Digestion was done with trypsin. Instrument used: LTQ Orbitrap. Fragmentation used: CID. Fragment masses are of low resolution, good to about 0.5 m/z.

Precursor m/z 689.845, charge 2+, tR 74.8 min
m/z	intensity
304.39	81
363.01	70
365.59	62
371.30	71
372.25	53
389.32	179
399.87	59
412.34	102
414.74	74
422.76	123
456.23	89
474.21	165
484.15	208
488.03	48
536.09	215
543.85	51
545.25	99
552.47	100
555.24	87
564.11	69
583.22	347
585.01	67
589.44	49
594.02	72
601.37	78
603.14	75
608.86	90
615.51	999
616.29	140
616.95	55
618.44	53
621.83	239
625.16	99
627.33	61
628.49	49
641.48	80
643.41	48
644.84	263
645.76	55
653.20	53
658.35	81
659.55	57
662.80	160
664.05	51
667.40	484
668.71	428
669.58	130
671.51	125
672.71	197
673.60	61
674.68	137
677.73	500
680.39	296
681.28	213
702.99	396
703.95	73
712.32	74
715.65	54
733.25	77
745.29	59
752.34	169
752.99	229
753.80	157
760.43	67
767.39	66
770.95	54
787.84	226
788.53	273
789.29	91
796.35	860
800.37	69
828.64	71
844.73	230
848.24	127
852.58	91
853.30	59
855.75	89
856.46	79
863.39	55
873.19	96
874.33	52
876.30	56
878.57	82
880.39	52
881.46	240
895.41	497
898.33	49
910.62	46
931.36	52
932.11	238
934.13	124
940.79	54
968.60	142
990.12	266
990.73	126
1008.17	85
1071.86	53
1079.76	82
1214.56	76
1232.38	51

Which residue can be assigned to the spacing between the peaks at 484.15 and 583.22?
Spacing 99.07 -> valine (V), residue mass 99.07.

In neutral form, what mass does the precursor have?
Computed: 1377.675 Da. Method: (m/z − 1.00728) × 2.

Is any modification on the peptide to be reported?
No, none to report.

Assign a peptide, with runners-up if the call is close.
ALDALVEDYNQK (firm)

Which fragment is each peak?
| m/z | ion |
|---|---|
| 796.35 | y6 |
| 895.41 | y7 |
| 667.40 | y5 |
| 583.22 | b6 |
| 484.15 | b5 |
| 389.32 | y3 |
| 552.47 | y4 |
| 456.23 | a5 |
| 1079.76 | y9 |
| 1214.56 | b11-H2O |
| 712.32 | b7 |

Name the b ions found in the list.
b5, b6 and b7.

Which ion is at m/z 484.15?
mz=484.15; ion=b5; description=the first 5 residues (ALDAL), charge 1+